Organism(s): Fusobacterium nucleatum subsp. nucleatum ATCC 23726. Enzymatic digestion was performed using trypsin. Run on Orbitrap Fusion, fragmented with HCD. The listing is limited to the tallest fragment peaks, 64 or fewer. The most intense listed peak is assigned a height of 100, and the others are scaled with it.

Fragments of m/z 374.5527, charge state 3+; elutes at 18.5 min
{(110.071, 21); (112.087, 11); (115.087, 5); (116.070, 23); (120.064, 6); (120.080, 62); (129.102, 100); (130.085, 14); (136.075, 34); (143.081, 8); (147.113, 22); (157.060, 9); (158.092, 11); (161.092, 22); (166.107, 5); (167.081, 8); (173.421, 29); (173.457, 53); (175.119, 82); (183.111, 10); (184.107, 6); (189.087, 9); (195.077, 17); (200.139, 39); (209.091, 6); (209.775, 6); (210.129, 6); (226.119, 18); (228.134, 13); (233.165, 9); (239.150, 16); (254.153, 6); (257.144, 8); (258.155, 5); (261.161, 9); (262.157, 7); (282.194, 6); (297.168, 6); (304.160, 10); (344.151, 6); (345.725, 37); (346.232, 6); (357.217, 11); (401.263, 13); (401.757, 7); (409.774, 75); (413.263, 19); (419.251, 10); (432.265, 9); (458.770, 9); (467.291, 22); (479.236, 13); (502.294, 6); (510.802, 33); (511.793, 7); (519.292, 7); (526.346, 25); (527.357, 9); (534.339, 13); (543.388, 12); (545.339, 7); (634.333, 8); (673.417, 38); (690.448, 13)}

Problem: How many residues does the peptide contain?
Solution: 9 residues.

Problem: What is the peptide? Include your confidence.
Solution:
#1 TSDKFIVRR, 99%

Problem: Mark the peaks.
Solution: y1+ at 175.119; y6++ at 409.774; F immonium at 120.080; y5-NH3+ at 673.417; y5++ at 345.725; y8++ at 510.802; y4-NH3+ at 526.346; a2+ at 161.092; y7++ at 467.291; y3-NH3+ at 413.263; y6-NH3++ at 401.263; y5+ at 690.448; y1-NH3+ at 158.092; R-NH3 immonium at 112.087; FI internal at 261.161; FI-CO internal at 233.165; b2+ at 189.087; y7-NH3++ at 458.770; y8-NH3++ at 502.294

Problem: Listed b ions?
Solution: b2.

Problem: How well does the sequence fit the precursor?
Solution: The theoretical value, m/z 374.5524, yields a relative error of +0.9 ppm.